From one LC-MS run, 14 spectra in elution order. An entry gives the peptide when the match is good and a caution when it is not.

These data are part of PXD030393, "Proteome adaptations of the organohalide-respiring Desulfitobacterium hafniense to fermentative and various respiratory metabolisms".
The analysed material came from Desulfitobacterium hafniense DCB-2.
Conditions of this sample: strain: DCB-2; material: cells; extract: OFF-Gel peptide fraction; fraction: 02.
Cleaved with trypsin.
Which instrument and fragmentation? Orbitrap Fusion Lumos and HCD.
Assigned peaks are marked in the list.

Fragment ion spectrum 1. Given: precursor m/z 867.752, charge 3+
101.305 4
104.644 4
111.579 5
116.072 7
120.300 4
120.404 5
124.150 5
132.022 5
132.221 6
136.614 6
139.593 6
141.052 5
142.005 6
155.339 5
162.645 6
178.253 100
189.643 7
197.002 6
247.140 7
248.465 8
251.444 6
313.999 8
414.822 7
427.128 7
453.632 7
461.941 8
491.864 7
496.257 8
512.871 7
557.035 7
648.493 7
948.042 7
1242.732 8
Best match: no peptide assigned
Measured neutral mass: 2600.234 Da

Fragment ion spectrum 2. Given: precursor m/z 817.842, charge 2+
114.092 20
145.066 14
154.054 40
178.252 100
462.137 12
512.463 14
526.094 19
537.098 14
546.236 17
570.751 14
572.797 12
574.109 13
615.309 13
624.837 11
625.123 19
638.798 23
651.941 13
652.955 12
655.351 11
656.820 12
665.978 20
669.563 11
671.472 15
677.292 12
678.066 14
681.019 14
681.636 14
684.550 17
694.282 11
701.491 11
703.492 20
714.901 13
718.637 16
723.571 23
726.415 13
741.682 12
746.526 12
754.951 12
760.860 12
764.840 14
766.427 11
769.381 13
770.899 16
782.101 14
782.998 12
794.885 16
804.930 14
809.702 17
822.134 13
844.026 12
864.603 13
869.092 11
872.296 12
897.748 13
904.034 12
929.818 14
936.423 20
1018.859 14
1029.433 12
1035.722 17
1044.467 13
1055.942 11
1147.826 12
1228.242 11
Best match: no reliable match
Measured neutral mass: 1633.669 Da

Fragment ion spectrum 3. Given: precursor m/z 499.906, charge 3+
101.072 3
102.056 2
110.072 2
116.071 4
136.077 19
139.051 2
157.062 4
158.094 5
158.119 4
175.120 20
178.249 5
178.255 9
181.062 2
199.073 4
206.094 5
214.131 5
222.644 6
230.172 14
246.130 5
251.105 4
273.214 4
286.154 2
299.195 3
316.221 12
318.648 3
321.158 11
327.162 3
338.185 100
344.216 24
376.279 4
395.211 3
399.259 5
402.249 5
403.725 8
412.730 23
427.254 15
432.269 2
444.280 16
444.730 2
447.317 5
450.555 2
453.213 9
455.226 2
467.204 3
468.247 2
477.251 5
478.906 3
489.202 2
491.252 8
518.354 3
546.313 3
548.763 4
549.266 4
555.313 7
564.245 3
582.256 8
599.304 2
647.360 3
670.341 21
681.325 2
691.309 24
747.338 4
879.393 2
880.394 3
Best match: no confident match
Measured neutral mass: 1496.696 Da

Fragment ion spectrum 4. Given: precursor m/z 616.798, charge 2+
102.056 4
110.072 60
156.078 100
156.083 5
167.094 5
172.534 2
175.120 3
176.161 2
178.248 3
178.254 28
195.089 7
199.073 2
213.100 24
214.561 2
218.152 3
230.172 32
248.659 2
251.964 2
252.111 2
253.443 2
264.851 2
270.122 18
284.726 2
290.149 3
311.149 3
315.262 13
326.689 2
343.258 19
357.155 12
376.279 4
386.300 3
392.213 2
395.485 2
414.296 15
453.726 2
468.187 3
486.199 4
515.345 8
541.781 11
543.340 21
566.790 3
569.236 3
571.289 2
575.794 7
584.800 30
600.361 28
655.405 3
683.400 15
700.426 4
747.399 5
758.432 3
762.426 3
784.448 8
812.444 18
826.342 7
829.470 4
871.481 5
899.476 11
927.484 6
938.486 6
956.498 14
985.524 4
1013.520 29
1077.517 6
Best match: not identified
Measured neutral mass: 1231.581 Da

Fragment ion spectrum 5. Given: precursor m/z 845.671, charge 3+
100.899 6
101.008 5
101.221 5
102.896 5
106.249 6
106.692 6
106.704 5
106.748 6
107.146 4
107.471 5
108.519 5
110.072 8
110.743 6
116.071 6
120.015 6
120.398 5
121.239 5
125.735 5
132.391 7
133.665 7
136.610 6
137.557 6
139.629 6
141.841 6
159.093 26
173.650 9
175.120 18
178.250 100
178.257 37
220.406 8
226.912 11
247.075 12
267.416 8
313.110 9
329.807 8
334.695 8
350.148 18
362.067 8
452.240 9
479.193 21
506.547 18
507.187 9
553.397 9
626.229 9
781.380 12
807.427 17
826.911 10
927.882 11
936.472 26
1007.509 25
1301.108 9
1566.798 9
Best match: no confident match
Measured neutral mass: 2533.991 Da

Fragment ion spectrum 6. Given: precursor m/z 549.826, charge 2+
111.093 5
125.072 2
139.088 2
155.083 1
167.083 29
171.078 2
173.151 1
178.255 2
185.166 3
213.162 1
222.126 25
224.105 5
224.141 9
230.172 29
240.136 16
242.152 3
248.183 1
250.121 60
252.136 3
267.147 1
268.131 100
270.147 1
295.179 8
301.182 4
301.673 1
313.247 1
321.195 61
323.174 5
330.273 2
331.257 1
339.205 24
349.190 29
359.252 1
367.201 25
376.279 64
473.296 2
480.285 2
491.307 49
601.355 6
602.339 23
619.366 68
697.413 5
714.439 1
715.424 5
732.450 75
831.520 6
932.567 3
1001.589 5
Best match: no peptide assigned
Measured neutral mass: 1097.637 Da

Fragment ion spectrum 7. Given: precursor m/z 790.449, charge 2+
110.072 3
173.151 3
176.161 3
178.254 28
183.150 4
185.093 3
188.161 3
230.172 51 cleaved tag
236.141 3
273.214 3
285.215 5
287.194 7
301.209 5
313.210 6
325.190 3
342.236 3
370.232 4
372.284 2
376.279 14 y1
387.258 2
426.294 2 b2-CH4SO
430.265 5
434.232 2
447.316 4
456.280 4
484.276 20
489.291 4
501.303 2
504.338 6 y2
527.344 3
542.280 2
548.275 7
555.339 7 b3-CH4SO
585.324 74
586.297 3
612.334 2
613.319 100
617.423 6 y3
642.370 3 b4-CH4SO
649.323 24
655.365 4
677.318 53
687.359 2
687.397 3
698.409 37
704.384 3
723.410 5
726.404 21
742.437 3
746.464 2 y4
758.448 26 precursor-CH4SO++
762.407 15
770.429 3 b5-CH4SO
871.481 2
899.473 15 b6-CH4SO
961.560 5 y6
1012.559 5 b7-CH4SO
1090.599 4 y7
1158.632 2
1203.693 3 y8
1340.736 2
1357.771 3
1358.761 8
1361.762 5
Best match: (tmt)-M(ox)LESQEIQK(tmt)
Confidence: good
Theoretical neutral mass: 1578.8693 Da; Measured neutral mass: 1578.883 Da

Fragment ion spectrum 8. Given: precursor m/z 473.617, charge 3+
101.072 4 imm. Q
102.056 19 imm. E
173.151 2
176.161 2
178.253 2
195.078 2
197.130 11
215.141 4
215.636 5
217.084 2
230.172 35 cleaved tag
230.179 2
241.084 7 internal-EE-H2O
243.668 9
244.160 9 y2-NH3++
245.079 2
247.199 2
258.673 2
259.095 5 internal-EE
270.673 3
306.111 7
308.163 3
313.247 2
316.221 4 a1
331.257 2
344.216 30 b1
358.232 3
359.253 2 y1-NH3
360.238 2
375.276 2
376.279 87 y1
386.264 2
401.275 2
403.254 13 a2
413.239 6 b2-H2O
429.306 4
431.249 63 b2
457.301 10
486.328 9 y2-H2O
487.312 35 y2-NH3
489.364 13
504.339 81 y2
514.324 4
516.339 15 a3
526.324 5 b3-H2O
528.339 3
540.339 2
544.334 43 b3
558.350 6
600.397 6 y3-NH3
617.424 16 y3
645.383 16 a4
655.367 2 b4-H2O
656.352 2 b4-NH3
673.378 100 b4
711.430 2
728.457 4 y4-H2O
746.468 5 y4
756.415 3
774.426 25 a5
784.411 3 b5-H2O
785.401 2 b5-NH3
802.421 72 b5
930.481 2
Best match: (tmt)-NSLEEIQK(tmt)
Confidence: firm
Theoretical neutral mass: 1417.8182 Da; Measured neutral mass: 1417.829 Da

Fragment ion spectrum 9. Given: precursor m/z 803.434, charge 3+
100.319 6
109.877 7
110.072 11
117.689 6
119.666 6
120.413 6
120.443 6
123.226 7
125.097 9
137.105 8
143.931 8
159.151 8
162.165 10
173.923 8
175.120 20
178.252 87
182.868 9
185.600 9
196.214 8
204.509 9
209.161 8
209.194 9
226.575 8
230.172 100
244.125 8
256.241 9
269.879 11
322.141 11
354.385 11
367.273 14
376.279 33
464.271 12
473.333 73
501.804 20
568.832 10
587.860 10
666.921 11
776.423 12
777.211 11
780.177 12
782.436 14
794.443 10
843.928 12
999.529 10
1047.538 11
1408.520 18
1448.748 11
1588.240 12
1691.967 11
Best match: unassigned
Measured neutral mass: 2407.280 Da

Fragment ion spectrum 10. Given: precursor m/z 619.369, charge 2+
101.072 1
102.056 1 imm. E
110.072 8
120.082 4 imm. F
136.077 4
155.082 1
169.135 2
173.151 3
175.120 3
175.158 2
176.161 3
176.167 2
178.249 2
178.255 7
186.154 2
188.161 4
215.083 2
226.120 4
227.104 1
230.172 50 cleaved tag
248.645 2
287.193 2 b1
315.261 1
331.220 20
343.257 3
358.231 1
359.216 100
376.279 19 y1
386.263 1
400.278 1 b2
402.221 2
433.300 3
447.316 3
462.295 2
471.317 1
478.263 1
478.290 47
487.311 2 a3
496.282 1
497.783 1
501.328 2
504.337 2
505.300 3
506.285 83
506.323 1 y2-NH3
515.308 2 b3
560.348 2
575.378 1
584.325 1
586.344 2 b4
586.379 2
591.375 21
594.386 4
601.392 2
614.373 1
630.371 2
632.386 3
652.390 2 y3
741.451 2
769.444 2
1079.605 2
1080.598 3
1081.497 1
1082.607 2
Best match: (tmt)-GLDAEFK(tmt)
Confidence: speculative
Measured neutral mass: 1236.723 Da

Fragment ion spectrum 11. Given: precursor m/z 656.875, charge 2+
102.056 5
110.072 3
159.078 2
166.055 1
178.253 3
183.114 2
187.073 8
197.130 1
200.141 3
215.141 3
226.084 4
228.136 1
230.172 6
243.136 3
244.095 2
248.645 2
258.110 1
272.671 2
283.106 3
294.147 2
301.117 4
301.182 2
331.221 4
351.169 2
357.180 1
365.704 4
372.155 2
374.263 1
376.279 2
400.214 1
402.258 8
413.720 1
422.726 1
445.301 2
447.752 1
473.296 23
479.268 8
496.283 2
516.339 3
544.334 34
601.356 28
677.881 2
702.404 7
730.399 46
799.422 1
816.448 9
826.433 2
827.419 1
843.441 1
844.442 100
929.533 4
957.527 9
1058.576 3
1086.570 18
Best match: none found
Measured neutral mass: 1311.735 Da

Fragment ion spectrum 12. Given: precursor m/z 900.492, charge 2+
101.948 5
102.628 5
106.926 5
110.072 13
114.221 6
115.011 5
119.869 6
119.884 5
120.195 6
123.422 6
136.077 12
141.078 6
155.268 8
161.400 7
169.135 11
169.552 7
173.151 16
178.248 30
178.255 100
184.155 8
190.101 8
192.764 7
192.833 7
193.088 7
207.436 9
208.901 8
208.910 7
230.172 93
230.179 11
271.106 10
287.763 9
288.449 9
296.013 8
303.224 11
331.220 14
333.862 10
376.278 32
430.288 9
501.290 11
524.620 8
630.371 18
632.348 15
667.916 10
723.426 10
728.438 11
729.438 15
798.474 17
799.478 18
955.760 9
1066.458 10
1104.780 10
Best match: unknown
Measured neutral mass: 1798.969 Da

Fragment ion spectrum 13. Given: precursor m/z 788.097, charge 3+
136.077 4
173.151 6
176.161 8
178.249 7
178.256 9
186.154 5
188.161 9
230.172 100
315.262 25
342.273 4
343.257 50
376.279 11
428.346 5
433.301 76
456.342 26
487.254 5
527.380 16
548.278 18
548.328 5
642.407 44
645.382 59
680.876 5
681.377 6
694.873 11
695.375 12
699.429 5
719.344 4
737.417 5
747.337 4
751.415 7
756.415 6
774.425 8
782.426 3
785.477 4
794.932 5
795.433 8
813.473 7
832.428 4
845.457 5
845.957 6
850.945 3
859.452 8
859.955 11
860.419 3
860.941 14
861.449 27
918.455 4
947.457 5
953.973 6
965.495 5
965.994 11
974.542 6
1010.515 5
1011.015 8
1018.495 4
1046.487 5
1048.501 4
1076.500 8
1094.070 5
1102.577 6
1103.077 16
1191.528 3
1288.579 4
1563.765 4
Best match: unknown
Measured neutral mass: 2361.269 Da

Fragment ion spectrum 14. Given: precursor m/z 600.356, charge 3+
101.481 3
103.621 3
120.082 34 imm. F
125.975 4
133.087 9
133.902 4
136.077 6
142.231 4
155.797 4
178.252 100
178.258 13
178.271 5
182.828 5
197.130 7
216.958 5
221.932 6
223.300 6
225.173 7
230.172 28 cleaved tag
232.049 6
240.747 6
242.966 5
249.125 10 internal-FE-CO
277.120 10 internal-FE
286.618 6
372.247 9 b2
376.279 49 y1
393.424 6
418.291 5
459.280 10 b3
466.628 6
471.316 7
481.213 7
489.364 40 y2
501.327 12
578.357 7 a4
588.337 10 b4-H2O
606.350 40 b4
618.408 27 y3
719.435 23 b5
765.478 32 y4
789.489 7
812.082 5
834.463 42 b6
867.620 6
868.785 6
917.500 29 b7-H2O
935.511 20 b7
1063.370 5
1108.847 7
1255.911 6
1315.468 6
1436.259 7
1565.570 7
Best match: (tmt)-AASFLDTVFELK(tmt)
Confidence: firm
Theoretical neutral mass: 1798.0282 Da; Measured neutral mass: 1798.046 Da